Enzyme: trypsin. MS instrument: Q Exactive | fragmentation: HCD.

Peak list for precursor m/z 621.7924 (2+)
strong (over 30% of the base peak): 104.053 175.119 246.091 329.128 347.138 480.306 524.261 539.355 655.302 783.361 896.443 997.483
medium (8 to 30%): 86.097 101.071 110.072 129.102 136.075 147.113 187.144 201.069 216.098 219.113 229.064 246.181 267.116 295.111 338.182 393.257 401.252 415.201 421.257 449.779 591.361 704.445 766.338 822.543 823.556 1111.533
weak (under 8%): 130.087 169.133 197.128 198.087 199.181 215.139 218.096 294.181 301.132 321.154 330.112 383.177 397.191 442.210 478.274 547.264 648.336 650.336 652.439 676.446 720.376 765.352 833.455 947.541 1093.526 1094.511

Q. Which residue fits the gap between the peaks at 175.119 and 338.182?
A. It works out to 163.063, which fits tyrosine (Y) (residue mass 163.063).

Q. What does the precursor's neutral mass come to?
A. First m/z − 1.00728, then × 2: 1241.570 Da.

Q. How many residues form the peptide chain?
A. It contains 9 residues.

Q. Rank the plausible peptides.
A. MNTLQMWYR
Assignment confidence: 0.99

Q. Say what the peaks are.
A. Imm-L/I = 86.097; Imm-Q = 101.071; Imm-M = 104.053; Imm-Y = 136.075; y1 = 175.119; TL-CO internal = 187.144; TL-H2O internal = 197.128; NT-H2O internal = 198.087; TL internal = 215.139; NT internal = 216.098; a2 = 218.096; b2-NH3 = 229.064; b2 = 246.091; y2-NH3 = 321.154; b3-H2O = 329.128; b3-NH3 = 330.112; y2 = 338.182; b3 = 347.138; b4-H2O = 442.210; y3 = 524.261; y8-H2O++ = 547.264; y4 = 655.302; y5-NH3 = 766.338; y5 = 783.361; y6 = 896.443; y7 = 997.483; y8-H2O = 1093.526; y8-NH3 = 1094.511; y8 = 1111.533
Further peaks fit a co-eluting peptide: LGIHGLLPPVVK, 2+, precursor 621.90. Ions: y1 = 147.113; y2 = 246.181; b4 = 421.257; b5 = 478.274; y5 = 539.355; b6 = 591.361; y6 = 652.439; b7 = 704.445; y8 = 822.543